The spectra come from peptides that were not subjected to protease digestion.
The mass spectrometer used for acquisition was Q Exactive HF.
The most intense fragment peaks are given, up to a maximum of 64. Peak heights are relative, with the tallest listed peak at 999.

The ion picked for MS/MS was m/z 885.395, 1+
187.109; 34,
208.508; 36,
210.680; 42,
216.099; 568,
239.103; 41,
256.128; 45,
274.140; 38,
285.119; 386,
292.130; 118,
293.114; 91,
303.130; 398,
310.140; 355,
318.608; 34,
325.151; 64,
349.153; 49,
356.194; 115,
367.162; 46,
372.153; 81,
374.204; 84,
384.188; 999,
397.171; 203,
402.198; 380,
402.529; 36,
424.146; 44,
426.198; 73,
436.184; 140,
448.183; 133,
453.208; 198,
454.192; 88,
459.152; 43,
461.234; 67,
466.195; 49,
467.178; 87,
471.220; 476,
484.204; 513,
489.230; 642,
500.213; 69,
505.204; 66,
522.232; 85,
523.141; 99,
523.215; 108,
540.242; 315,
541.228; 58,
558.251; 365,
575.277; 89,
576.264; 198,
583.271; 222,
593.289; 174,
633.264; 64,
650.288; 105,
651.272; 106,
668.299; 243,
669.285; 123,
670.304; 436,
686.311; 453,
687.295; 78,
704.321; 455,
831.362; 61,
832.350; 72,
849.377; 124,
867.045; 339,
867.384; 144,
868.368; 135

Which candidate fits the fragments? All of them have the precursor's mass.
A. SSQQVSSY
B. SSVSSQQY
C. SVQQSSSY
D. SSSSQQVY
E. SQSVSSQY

E: SQSVSSQY.

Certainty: 0.99
Ion assignments: 310.140 = y2 | 397.171 = y3 | 484.204 = y4 | 583.271 = y5 | 670.304 = y6 | 216.099 = b2 | 303.130 = b3 | 402.198 = b4 | 489.230 = b5 | 576.264 = b6 | 704.321 = b7 | 292.130 = y2-H2O | 466.195 = y4-H2O | 467.178 = y4-NH3 | 384.188 = b4-H2O | 471.220 = b5-H2O | 558.251 = b6-H2O | 686.311 = b7-H2O | 687.295 = b7-NH3 | 374.204 = a4 | 461.234 = a5 | 867.384 = prec-H2O | 868.368 = prec-NH3 | 187.109 = int. SV | 256.128 = int. SVS-H2O | 274.140 = int. SVS